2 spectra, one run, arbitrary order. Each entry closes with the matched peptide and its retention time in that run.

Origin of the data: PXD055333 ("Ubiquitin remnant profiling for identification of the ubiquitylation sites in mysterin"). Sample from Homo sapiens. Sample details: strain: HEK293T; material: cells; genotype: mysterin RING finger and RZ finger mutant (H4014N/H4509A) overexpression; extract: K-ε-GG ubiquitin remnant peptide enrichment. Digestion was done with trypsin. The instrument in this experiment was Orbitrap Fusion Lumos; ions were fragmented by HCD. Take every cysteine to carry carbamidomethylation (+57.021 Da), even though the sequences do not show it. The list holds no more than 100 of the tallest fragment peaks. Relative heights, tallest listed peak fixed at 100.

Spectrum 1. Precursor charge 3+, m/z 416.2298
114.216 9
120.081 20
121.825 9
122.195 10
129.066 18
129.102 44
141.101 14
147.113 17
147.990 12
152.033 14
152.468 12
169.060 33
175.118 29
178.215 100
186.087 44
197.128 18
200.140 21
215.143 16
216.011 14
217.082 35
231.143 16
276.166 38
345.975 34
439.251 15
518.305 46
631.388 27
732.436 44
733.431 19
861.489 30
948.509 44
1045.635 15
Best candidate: GQISETLK[GG]TR
Estimated confidence: 99%
Other candidates: -
Fragment annotation: 169.060 is b2-NH3, 175.118 is y1, 186.087 is b2, 217.082 is internal-SE, 276.166 is y2, 518.305 is y3, 631.388 is y4, 732.436 is y5, 948.509 is y7
RT (min): 40.1

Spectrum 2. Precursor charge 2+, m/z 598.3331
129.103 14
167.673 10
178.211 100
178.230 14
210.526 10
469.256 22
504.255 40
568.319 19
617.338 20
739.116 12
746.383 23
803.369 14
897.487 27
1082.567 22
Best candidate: IGQSK[GG]VFFR
Estimated confidence: 99%
Other candidates: -
Fragment annotation: 469.256 is y3, 568.319 is y4, 897.487 is y6, 1082.567 is y8
RT (min): 49.5